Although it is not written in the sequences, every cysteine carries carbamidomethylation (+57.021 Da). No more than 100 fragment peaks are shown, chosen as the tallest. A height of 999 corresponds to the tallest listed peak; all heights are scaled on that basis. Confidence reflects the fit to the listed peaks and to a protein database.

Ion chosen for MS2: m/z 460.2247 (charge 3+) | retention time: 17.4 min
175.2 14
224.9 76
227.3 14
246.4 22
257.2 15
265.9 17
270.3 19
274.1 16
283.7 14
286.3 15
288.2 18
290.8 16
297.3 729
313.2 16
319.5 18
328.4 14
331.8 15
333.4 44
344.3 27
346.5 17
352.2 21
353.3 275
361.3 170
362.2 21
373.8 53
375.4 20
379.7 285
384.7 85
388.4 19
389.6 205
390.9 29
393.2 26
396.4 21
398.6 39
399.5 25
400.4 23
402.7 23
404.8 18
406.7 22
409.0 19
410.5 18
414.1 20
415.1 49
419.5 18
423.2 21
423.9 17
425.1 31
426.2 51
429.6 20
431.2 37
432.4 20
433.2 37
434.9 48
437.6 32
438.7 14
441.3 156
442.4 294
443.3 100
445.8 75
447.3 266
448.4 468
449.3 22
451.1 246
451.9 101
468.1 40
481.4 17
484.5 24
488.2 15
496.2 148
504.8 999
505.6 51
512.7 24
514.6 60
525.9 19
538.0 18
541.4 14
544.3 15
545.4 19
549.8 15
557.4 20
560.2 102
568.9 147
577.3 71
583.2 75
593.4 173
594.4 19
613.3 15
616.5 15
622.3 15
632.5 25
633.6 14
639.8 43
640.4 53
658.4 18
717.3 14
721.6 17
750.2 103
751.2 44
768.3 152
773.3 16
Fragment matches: y5++ 297.3, b3-H2O 353.3, y6++ 361.3, y10+++ 379.7, b7-H2O++ 384.7, y7++ 389.6, b8++ 442.4, y8++ 447.3, y4 496.2, y9++ 504.8, y10++ 568.9, b5-H2O 583.2, y5 593.4, y5 isotope 594.4, b7-H2O 768.3
Possible peptides:
- ELQDN[Deamidated]GKPYSAR, probability 0.99
Chemical formula: C58H91N17O22
Theoretical neutral mass: 1377.6525 Da
Explained intensity: 55%
Bonds covered: 7 of 11
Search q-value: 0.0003
Order not shown by the fragments: E1-L2, Y9-R12

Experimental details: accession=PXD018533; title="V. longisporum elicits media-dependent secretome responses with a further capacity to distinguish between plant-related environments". This one is from Verticillium longisporum. Protein digestion was performed with trypsin. How were the spectra acquired? On LTQ Orbitrap Velos, using CID. The fragment scans are low resolution (about ±0.5 m/z).